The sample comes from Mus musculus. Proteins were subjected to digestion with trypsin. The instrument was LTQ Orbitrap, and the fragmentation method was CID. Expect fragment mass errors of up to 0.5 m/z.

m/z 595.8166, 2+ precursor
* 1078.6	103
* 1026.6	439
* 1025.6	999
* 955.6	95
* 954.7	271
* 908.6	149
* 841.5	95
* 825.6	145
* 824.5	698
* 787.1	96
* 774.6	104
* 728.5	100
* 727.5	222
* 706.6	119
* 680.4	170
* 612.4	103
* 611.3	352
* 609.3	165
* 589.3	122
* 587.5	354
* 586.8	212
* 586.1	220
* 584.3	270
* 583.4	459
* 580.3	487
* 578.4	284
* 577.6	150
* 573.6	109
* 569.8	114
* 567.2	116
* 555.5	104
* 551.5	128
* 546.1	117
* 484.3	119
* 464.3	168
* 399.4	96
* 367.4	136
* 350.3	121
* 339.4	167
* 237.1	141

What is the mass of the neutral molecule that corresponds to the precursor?
Neutral mass = 2 × (m/z − 1.00728) = 1189.619 Da.

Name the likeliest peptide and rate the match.
LGPVGGVFNLAM[Oxidation]
Estimated confidence: 99%

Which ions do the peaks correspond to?
237.1 [y2] | 339.4 [a4] | 350.3 [y3] | 367.4 [b4] | 464.3 [y4] | 580.3 [b7] | 586.8 [parent-H2O 2+] | 611.3 [y5] | 612.4 [y5 isotope] | 727.5 [b8] | 728.5 [b8 isotope] | 824.5 [y8] | 825.6 [y8 isotope] | 841.5 [b9] | 954.7 [b10] | 955.6 [b10 isotope] | 1025.6 [b11] | 1026.6 [b11 isotope]

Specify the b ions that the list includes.
b4, b7, b8, b9, b10 and b11.

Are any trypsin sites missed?
Missed cleavages: none.